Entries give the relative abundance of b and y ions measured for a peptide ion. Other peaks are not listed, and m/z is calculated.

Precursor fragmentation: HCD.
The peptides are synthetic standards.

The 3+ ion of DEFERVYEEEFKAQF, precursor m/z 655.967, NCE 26
166.0863 [0.61] "y1"
245.0768 [0.72] "b2"
247.1421 [0.02] "y4²⁺"
294.1448 [0.06] "y2"
320.6763 [0.02] "y5²⁺"
339.1481 [0.05] "b5²⁺"
365.1819 [0.05] "y3"
385.1976 [0.02] "y6²⁺"
388.6823 [0.06] "b6²⁺"
392.1452 [0.05] "b3"
449.7189 [0.02] "y7²⁺"
470.2140 [0.04] "b7²⁺"
493.2769 [0.16] "y4"
514.2402 [0.02] "y8²⁺"
534.7353 [0.14] "b8²⁺"
595.7719 [0.02] "y9²⁺"
599.2566 [0.08] "b9²⁺"
640.3453 [0.36] "y5"
663.7779 [0.06] "b10²⁺"
677.2889 [0.14] "b5"
723.3566 [0.12] "y11²⁺"
769.3879 [0.21] "y6"
776.3574 [0.35] "b6"
787.8779 [0.27] "y12²⁺"
836.8781 [0.11] "b13²⁺"
861.4121 [1.00] "y13²⁺"
898.4305 [0.20] "y7"
900.9074 [0.23] "b14²⁺"
939.4207 [0.20] "b7"
1027.4731 [0.10] "y8"
1068.4633 [0.20] "b8"
1190.5364 [0.03] "y9"
1197.5059 [0.10] "b9"
1326.5485 [0.05] "b10"
1473.6168 [0.02] "b11"

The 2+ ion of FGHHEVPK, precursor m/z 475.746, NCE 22
147.1128 [0.07] "y1"
205.0972 [0.02] "b2"
244.1656 [1.00] "y2"
305.1714 [0.01] "y5²⁺"
342.1561 [0.23] "b3"
343.2340 [0.13] "y3"
354.1666 [0.04] "b6²⁺"
373.7008 [0.97] "y6²⁺"
402.2116 [0.22] "y7²⁺"
402.6930 [0.15] "b7²⁺"
472.2766 [0.10] "y4"
479.2150 [0.08] "b4"
608.2576 [0.18] "b5"
609.3355 [0.29] "y5"
707.3260 [0.90] "b6"
746.3944 [0.03] "y6"
803.4158 [0.02] "y7"
804.3787 [0.06] "b7"

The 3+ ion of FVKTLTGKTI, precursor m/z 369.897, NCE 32
132.1019 [0.78] "y1"
233.1496 [0.96] "y2"
238.6470 [0.05] "b4²⁺"
247.1441 [0.42] "b2"
260.1605 [0.09] "y5²⁺"
361.2445 [0.40] "y3"
374.2236 [0.05] "b7²⁺"
375.2391 [0.24] "b3"
418.2660 [1.00] "y4"
431.2738 [0.35] "y8²⁺"
476.2867 [0.95] "b4"
480.8080 [0.05] "y9²⁺"
519.3137 [0.91] "y5"
589.3708 [0.11] "b5"
632.3978 [0.24] "y6"
733.4454 [0.47] "y7"

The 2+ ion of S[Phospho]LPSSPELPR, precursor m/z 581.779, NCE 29
175.1190 [0.01] "y1"
272.1717 [0.03] "y2"
281.0897 [0.01] "b2"
306.1792 [0.01] "y5²⁺"
349.6952 [0.01] "y6²⁺"
385.2558 [0.03] "y3"
441.7376 [1.00] "y8²⁺"
611.3511 [0.22] "y5"
698.3832 [0.14] "y6"
785.4152 [0.22] "y7"
882.4680 [0.32] "y8"

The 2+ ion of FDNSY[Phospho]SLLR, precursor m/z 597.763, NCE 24
175.1190 [0.27] "y1"
263.1026 [0.69] "b2"
288.2030 [0.20] "y2"
377.1456 [0.20] "b3"
401.2871 [0.07] "y3"
409.6940 [0.03] "y6²⁺"
464.1776 [0.10] "b4"
466.7155 [0.68] "y7²⁺"
488.3191 [0.50] "y4"
524.2289 [0.16] "y8²⁺"
707.2073 [0.05] "b5"
731.3488 [0.59] "y5"
794.2393 [0.02] "b6"
818.3808 [0.78] "y6"
907.3234 [0.03] "b7"
932.4237 [1.00] "y7"
1020.4074 [0.05] "b8"
1047.4507 [0.45] "y8"

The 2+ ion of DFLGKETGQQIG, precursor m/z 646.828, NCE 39
189.1234 [0.37] "y2"
263.1026 [1.00] "b2"
317.1819 [0.05] "y3"
376.1867 [0.13] "b3"
433.2082 [0.11] "b4"
459.2380 [0.04] "y9²⁺"
561.3031 [0.07] "b5"
690.3457 [0.12] "b6"
791.3934 [0.10] "b7"
848.4149 [0.09] "b8"
860.4472 [0.02] "y8"
917.4687 [0.06] "y9"
976.4734 [0.09] "b9"
1104.5320 [0.05] "b10"

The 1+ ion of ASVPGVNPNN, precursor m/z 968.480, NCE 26
247.1037 [0.02] "y2"
344.1565 [0.30] "y3"
458.1994 [0.25] "y4"
511.2875 [0.03] "b6"
625.3304 [0.12] "b7"
711.3420 [1.00] "y7"
810.4105 [0.06] "y8"
836.4261 [0.02] "b9"

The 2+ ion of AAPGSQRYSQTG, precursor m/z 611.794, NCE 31
143.0815 [0.03] "b2"
177.0870 [0.04] "y2"
540.7571 [1.00] "y10²⁺"
576.2756 [0.03] "y11²⁺"
711.3420 [0.01] "y6"
839.4006 [0.01] "y7"
926.4326 [0.04] "y8"
983.4541 [0.07] "y9"
1046.5013 [0.01] "b10"
1080.5068 [0.08] "y10"

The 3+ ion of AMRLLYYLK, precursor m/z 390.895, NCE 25
147.1128 [0.39] "y1"
180.0966 [0.04] "b3²⁺"
203.0849 [0.03] "b2"
212.1337 [0.03] "y3²⁺"
236.6387 [0.07] "b4²⁺"
260.1969 [0.46] "y2"
293.1807 [0.03] "b5²⁺"
293.6654 [0.11] "y4²⁺"
359.1860 [0.27] "b3"
423.2602 [0.53] "y3"
472.2701 [0.43] "b4"
484.8000 [0.46] "y7²⁺"
550.3203 [1.00] "y8²⁺"
585.3541 [0.53] "b5"
586.3235 [0.67] "y4"
699.4076 [0.05] "y5"
748.4174 [0.09] "b6"
911.4808 [0.02] "b7"

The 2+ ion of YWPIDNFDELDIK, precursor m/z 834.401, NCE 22
260.1969 [0.02] "y2"
350.1499 [0.33] "b2"
447.2027 [0.01] "b3"
659.8299 [1.00] "y11²⁺"
752.8696 [0.04] "y12²⁺"
993.4888 [0.02] "y8"
1108.5157 [0.04] "y9"
1221.5997 [0.02] "y10"
1318.6525 [0.42] "y11"

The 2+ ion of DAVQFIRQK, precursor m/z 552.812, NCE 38
147.1128 [0.10] "y1"
187.0713 [0.39] "b2"
275.1714 [0.03] "y2"
286.1397 [0.14] "b3"
346.2161 [0.01] "y5²⁺"
410.2454 [0.06] "y6²⁺"
414.1983 [0.03] "b4"
431.2725 [0.22] "y3"
459.7796 [0.07] "y7²⁺"
495.2982 [0.03] "y8²⁺"
544.3566 [0.32] "y4"
561.2667 [0.02] "b5"
691.4250 [1.00] "y5"
819.4835 [0.98] "y6"
830.4519 [0.06] "b7"
918.5519 [0.19] "y7"
958.5105 [0.02] "b8"
989.5891 [0.02] "y8"

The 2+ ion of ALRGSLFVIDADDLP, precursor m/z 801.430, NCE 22
116.0706 [0.21] "y1"
229.1547 [0.06] "y2"
422.7556 [0.02] "b8²⁺"
479.2976 [0.04] "b9²⁺"
536.8111 [0.07] "b10²⁺"
572.3297 [0.08] "b11²⁺"
598.3671 [0.04] "b6"
629.8431 [0.07] "b12²⁺"
645.2726 [0.01] "y6"
687.3566 [1.00] "b13²⁺"
743.8986 [0.39] "b14²⁺"
745.4355 [0.06] "b7"
758.3567 [0.02] "y7"
844.5040 [0.16] "b8"
957.5880 [0.19] "b9"
1072.6150 [0.04] "b10"
1143.6521 [0.02] "b11"
1258.6790 [0.02] "b12"
1373.7059 [0.15] "b13"
1486.7900 [0.15] "b14"

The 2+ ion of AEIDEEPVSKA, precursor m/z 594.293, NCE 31
201.0870 [1.00] "b2"
218.1499 [0.13] "y2"
251.1552 [0.01] "y5²⁺"
305.1819 [0.31] "y3"
314.1711 [0.06] "b3"
404.2504 [0.03] "y4"
429.1980 [0.06] "b4"
494.2533 [0.05] "y9²⁺"
501.3031 [0.85] "y5"
558.2406 [0.03] "b5"
630.3457 [0.17] "y6"
687.2832 [0.03] "b6"
759.3883 [0.31] "y7"
874.4153 [0.94] "y8"
987.4993 [0.62] "y9"
1098.5314 [0.03] "b10"
1116.5419 [0.02] "y10"